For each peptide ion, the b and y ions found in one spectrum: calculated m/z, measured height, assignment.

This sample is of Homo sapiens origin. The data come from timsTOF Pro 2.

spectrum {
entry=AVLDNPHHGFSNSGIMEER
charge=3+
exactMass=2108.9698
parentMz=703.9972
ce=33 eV
m/e  abundance  label
284.1969  278  b3
399.2238  230  b4
544.7672  376  b10 2+
564.2446  420  y4
588.2833  440  b11 2+
677.3287  274  y5
682.3066  484  y12 2+
717.3315  257  b14 2+
734.3502  234  y6
747.3784  278  b7
799.3624  406  y14 2+
821.3822  278  y7
856.3839  311  y15 2+
913.8974  396  y16 2+
970.4394  999  y17 2+
1019.9736  291  y18 2+
1169.5255  278  y10
1226.5470  210  y11
}

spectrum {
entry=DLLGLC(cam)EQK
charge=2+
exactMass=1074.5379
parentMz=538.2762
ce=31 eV
m/e  abundance  label
229.1183  109  b2
275.1714  199  y2
342.2024  97  b3
399.2238  130  b4
404.2140  119  y3
564.2446  123  y4
677.3287  138  y5
734.3502  999  y6
847.4342  636  y7
}

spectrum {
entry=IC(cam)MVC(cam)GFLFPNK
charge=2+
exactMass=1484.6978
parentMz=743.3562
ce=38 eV
m/e  abundance  label
274.1220  964  b2
358.2085  818  y3
405.1625  982  b3
504.2309  732  b4
505.2769  775  y4
618.3610  999  y5
664.2615  853  b5
822.4509  973  y7
868.3514  740  b7
981.4355  594  b8
982.4815  603  y8
1081.5499  655  y9
1128.5039  982  b9
1212.5905  594  y10
}

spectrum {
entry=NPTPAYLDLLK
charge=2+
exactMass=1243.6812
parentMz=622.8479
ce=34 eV
m/e  abundance  label
313.1506  440  b3
373.2809  616  y3
488.3079  450  y4
601.3920  246  y5
764.4553  417  y6
835.4924  336  y7
872.4149  142  b8
932.5452  999  y8
1130.6456  256  y10
}

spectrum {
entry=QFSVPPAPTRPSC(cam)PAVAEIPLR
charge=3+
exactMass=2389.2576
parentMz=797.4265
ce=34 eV
m/e  abundance  label
276.1343  554  b2
363.1663  793  b3
385.2558  831  y3
462.2347  954  b4
498.3398  683  y4
627.3824  483  y5
655.3503  825  y12 2+
656.3402  528  b6
713.3508  335  b13 2+
867.9696  122  y16 2+
868.5251  71  y8
925.4778  554  b9
965.0224  935  y18 2+
965.5778  58  y9
1014.5566  367  y19 2+
1058.0726  999  y20 2+
1131.6068  644  y21 2+
}

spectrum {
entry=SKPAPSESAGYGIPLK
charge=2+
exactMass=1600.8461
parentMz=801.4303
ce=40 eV
m/e  abundance  label
357.2496  999  y3
470.3337  774  y4
527.3552  400  y5
697.3515  420  b7
747.4399  305  y7
784.3835  225  b8
905.5091  799  y9
1034.5516  435  y10
1121.5837  415  y11
1218.6365  654  y12
1245.6110  240  b13
1386.7263  335  y14
}

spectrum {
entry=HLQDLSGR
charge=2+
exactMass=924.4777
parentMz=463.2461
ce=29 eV
m/e  abundance  label
251.1503  400  b2
379.2088  174  b3
432.2565  338  y4
494.2358  264  b4
547.2834  474  y5
675.3420  466  y6
788.4261  999  y7
}

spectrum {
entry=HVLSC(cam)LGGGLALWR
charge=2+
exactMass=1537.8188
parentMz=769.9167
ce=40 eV
m/e  abundance  label
237.1346  999  b2
350.2187  732  b3
437.2507  616  b4
474.2823  630  y3
545.3195  540  y4
597.2814  855  b5
658.4035  280  y5
710.3654  301  b6
767.3869  540  b7
772.4464  445  y7
829.4679  561  y8
881.4298  404  b9
942.5519  417  y9
1102.5826  650  y10
1178.6350  335  b12
1189.6146  253  y11
1302.6987  931  y12
}

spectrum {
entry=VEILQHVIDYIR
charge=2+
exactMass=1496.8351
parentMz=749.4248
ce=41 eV
m/e  abundance  label
229.1183  742  b2
342.2024  486  b3
451.2664  754  y3
455.2864  430  b4
566.2933  608  y4
679.3774  999  y5
720.4039  530  b6
778.4457  798  y6
819.4723  285  b7
915.5047  848  y7
932.5564  346  b8
1043.5632  664  y8
1047.5834  553  b9
1156.6473  447  y9
1269.7313  229  y10
1398.7739  234  y11
}